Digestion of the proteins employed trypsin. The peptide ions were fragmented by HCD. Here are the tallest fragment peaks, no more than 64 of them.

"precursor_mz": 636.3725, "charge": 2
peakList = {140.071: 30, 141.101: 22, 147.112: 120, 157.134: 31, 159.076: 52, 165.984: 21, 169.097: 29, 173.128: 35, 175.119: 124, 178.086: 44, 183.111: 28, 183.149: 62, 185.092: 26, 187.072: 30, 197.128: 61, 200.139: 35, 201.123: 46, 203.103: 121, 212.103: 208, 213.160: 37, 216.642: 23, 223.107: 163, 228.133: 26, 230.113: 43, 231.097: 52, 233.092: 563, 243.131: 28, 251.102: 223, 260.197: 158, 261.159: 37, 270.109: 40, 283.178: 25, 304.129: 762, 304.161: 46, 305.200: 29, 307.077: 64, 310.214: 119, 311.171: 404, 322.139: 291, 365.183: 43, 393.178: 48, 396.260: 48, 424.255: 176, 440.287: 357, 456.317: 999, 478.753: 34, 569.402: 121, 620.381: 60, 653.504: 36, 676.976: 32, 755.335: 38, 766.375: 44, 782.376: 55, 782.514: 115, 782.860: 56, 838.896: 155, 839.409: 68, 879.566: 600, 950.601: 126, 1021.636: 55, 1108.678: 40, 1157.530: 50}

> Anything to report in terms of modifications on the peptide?
No reportable modification.

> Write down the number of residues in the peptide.
Peptide length = 12 residues.

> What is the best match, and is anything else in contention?
YSAAPNVIPVIK (prob. 0.99)

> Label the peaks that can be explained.
456.317 → y4
304.129 → b3-H2O
879.566 → y8
233.092 → b2-H2O
311.171 → int(PNV)
440.287 → y8²⁺
322.139 → b3
251.102 → b2
212.103 → int(PN)
424.255 → int(PNVI)
223.107 → a2
260.197 → y2
950.601 → y9
569.402 → y5
147.112 → y1
310.214 → int(VIP)
782.514 → y7
197.128 → int(PV)
620.381 → int(PNVIPV)
1021.636 → y10
159.076 → int(SA)
393.178 → b4
365.183 → a4
230.113 → int(SAA)
1108.678 → y11
213.160 → int(VI)
169.097 → int(AP)
141.101 → int(AP-CO)